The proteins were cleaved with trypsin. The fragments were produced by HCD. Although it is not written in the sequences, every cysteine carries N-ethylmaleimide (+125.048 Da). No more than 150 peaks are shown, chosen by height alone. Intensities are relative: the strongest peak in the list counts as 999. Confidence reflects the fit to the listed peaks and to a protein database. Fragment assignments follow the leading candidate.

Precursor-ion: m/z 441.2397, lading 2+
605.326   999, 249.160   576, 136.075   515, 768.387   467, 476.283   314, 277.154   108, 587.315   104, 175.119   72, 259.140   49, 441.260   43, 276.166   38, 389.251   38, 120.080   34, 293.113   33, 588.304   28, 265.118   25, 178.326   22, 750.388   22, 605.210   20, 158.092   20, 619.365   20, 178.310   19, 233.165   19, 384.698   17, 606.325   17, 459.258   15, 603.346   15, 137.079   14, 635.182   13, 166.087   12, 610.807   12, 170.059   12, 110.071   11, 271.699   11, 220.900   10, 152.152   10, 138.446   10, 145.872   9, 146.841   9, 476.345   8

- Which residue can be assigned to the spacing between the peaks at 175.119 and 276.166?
  Delta = 101.047; match: threonine (T) (residue mass 101.048).

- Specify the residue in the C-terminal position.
  R (arginine).

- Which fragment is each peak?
  175.119 y_1 +R; 276.166 y_2 +T; 389.251 y_3 +L; 476.283 y_4 +S; 605.326 y_5 +E; 768.387 y_6 +Y; 384.698 y_6(2+); 277.154 b_2 +LY; 158.092 y_1-17; 459.258 y_4-17; 587.315 y_5-18; 588.304 b_5-18; 249.160 a_2; 265.118 internal-YE-28; 293.113 internal-YE; 136.075 imm(Y); 137.079 imm(Y) M+1; 606.325 y_5 M+1

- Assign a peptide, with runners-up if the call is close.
  LYESLTR
ID confidence: 99%